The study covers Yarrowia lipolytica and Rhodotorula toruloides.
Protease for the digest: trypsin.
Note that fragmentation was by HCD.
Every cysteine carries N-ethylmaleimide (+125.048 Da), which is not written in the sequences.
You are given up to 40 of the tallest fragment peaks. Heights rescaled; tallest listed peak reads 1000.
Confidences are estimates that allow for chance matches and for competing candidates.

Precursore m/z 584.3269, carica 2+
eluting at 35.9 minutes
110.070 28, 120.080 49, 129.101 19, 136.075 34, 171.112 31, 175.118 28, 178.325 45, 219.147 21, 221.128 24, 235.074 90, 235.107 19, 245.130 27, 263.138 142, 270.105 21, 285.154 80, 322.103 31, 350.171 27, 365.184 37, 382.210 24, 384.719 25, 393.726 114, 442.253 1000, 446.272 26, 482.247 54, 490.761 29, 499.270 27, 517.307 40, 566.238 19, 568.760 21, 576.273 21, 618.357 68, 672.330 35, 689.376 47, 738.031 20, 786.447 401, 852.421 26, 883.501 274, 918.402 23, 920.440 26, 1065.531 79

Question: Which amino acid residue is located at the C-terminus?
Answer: R = arginine.

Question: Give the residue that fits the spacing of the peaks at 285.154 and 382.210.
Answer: The residue mass of proline (P) is 97.053, which matches the gap of 97.056.

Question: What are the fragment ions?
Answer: 175.118 y1 +R, 446.272 y4 +SIA, 517.307 y5 +A, 618.357 y6 +T, 786.447 y8 +PA, 393.726 y8 2+, 883.501 y9 +P, 442.253 y9 2+, 499.270 y10 2+ +N, 171.112 b2 +LG, 285.154 b3 +N, 382.210 b4 +P, 384.719 y8-H2O 2+, 490.761 y10-NH3 2+, 365.184 b4-NH3

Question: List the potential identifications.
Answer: LGNPPATASIAR
Reliability: firm, 99%

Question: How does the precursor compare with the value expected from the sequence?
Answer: The calculated m/z equals 584.3277; accordingly, the error equals -1.3 ppm.

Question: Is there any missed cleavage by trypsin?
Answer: None.